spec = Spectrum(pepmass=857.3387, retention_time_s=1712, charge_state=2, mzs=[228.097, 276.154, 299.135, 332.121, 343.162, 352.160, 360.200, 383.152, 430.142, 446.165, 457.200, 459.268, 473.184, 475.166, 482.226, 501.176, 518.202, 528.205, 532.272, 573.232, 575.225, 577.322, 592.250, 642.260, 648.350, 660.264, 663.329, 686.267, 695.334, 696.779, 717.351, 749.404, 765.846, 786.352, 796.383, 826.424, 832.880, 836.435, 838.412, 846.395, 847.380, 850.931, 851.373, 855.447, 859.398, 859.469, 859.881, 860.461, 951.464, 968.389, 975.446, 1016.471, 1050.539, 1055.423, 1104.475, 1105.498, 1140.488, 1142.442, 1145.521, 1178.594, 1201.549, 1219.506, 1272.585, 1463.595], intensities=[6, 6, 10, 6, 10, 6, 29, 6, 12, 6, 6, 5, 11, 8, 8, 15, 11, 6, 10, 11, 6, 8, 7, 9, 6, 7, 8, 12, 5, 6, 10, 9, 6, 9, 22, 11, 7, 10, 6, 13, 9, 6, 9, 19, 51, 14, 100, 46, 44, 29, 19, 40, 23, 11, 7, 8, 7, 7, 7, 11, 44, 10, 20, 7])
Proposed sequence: YSDEDEEEEEVAGGR - good, 90%
Modified residues: none; Molecular formula: C68H100N18O34; Calculated monoisotopic mass: 1712.6649 Da; Share of listed intensity explained: 11%; Backbone bonds with an ion: 8 of 14; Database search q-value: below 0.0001; Precursor neutral mass: 1712.663 Da
Interpreted peaks: 360.200 -> y4; 459.268 -> y5; 717.351 -> y7; 846.395 -> y8; 975.446 -> y9; 1104.475 -> y10; 1219.506 -> y11; 1463.595 -> y13

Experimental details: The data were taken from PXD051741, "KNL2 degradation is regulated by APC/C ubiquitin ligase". The biological material was derived from Arabidopsis thaliana. The study asks how the kinetochore protein KNL2 is degraded in Arabidopsis and tests the role of the APC/C ubiquitin ligase. Tagged KNL2 was affinity-purified from Arabidopsis suspension cells, and the co-purified proteins were identified by gel-based LC-MS/MS to find interaction partners, including ubiquitin-pathway proteins. Recorded for this sample: extract: IgG bead affinity purification, in-gel tryptic digest. Proteolysis was carried out with trypsin. The instrument was maXis.